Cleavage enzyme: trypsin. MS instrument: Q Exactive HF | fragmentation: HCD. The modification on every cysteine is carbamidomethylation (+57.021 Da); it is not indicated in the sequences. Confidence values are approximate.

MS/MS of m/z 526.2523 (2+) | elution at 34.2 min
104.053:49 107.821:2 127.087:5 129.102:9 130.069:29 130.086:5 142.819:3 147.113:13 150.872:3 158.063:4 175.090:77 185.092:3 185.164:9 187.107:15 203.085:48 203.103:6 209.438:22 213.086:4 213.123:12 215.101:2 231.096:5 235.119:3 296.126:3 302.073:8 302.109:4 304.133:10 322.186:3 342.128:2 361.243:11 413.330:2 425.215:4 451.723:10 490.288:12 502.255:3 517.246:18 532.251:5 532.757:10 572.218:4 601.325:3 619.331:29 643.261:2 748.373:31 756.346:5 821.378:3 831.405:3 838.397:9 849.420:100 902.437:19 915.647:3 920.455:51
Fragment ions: y1 (147.113); y3 (361.243); y4 (490.288); y5 (619.331); y6 (748.373); y7 (849.420); y7²⁺ (425.215); y8 (920.455); b2 (203.085); b3 (304.133); y1-H2O (129.102); y1-NH3 (130.086); y5-H2O (601.325); y7-H2O (831.405); y8-H2O²⁺ (451.723); a2 (175.090); prec-H2O²⁺ (517.246); int. TE-CO (203.103); int. TE-H2O (213.086); int. TE (231.096); imm. M (104.053)
What it could be:
#1 MATEEETIK	very high
Modified residues: none; Precursor mass error: -0.3 ppm; Share of listed intensity explained: 71%; Taxon: Liquorilactobacillus hordei